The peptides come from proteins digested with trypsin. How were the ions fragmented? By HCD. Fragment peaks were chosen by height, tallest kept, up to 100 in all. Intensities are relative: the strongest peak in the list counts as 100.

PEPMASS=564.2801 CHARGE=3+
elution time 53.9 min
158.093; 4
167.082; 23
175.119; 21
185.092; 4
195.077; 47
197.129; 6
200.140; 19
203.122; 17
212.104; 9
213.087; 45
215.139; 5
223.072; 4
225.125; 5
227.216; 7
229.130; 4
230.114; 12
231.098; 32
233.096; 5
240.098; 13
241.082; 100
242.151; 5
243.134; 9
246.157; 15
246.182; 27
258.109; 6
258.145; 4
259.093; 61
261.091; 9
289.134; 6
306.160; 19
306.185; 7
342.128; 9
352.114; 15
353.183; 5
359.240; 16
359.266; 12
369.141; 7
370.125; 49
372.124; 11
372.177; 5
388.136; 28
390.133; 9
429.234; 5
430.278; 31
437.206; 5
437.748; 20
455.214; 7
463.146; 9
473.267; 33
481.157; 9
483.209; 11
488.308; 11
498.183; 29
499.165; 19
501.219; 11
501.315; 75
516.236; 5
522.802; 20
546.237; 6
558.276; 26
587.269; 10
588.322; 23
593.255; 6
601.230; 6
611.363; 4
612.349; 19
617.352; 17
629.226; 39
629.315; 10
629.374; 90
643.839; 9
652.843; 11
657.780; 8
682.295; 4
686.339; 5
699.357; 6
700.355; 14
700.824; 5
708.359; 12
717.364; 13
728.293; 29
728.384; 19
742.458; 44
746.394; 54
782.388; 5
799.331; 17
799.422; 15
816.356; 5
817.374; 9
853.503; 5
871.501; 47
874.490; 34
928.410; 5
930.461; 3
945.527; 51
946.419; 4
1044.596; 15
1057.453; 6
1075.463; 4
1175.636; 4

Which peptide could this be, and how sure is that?
QEEEMVAKEEELVK, near certain

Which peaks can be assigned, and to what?
mz,ion
200.140,int. AK
215.139,int. EL-CO
225.125,int. EL-H2O
230.114,a2
231.098,int. EE-CO
233.096,int. EM-CO
240.098,b2-H2O
241.082,b2-NH3
243.134,int. EL
246.182,y2
258.109,b2
258.145,int. KE
259.093,int. EE
261.091,int. EM
359.266,y3
369.141,b3-H2O
370.125,b3-NH3
372.124,int. EEM-H2O
372.177,int. EEL
388.136,int. EEE
390.133,int. EEM
429.234,y7-NH3++
437.748,y7++
473.267,y8++
488.308,y4
498.183,b4-H2O
499.165,b4-NH3
501.219,int. EEEL
522.802,y9++
558.276,precursor-H2O+++
588.322,y10++
593.255,b10-H2O++
617.352,y5
629.226,b5-H2O
643.839,y11-H2O++
652.843,y11++
657.780,b11-H2O++
708.359,y12-H2O++
717.364,y12++
728.293,b6-H2O
728.384,y6-H2O
746.394,y6
799.331,b7-H2O
874.490,y7
928.410,b8-NH3
945.527,y8
1044.596,y9
1057.453,b9-NH3
1175.636,y10

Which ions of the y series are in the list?
y2, y3, y4, y5, y6, y7, y8, y9, y10, y11 and y12.

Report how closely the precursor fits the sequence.
Error +3.2 ppm vs. calculated m/z 564.2783.